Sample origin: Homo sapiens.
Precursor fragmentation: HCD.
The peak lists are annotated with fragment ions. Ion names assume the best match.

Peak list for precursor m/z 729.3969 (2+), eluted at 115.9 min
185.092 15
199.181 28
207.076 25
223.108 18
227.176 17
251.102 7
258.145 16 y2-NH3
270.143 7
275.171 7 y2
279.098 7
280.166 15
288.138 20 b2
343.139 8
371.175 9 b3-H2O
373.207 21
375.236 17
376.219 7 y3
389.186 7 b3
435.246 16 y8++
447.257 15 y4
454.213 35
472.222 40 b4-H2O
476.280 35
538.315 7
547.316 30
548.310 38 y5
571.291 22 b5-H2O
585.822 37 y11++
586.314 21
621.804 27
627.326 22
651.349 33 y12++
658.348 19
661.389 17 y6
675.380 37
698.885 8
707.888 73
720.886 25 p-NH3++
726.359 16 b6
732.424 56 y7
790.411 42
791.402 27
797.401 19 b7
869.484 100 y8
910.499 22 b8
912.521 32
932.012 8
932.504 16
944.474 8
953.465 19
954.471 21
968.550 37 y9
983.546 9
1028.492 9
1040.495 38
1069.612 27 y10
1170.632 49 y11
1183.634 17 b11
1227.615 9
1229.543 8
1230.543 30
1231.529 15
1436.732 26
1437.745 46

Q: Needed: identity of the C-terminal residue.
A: K (lysine).

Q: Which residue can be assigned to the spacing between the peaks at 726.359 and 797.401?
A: With a residue mass of 71.037, alanine (A) matches the gap of 71.042.

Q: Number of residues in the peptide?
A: Peptide length = 13 residues.

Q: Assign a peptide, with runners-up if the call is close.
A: (+43.01)-LMTTVHAITATQK (prob. 0.99)

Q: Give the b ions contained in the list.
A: b2, b3, b6, b7, b8 and b11.